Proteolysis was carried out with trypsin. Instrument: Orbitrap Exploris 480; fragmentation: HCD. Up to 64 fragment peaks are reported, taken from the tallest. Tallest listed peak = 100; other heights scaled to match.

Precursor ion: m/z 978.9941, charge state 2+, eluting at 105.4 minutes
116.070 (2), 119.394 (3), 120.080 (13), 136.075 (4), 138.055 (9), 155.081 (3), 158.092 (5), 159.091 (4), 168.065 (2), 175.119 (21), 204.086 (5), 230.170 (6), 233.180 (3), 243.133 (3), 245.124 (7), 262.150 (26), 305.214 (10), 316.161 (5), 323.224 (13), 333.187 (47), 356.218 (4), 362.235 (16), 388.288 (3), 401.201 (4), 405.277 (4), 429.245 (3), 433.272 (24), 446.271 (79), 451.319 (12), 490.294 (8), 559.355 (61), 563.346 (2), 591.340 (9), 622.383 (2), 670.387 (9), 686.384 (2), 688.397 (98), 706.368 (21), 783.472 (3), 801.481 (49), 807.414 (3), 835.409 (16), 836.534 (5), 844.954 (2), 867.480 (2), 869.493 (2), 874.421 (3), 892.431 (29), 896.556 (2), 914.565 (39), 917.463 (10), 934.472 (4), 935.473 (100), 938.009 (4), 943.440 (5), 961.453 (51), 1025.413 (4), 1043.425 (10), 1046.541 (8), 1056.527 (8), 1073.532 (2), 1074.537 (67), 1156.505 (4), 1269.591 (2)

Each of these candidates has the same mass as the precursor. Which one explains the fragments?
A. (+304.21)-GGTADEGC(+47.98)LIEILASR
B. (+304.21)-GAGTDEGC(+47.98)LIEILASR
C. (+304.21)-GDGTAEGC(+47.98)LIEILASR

It's B: (+304.21)-GAGTDEGC(+47.98)LIEILASR. Tally of matched b and y ions: 16 for A, 18 for B and 15 for C.

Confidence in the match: probable
Peak annotations: y1-NH3 = 158.092 | y1 = 175.119 | internal IE = 243.133 | y2-NH3 = 245.124 | y2 = 262.150 | cleaved tag = 305.214 | y3-NH3 = 316.161 | y3 = 333.187 | internal LIE = 356.218 | b1 = 362.235 | a2 = 405.277 | y4-NH3 = 429.245 | b2 = 433.272 | y4 = 446.271 | b3 = 490.294 | y5 = 559.355 | a4 = 563.346 | b4 = 591.340 | y6-H2O = 670.387 | y6 = 688.397 | b5 = 706.368 | y7-H2O = 783.472 | y7 = 801.481 | a6 = 807.414 | b6 = 835.409 | b7-H2O = 874.421 | b7 = 892.431 | y8-H2O = 896.556 | y8 = 914.565 | b8-H2O = 1025.413 | b8 = 1043.425 | b9 = 1156.505 | b10 = 1269.591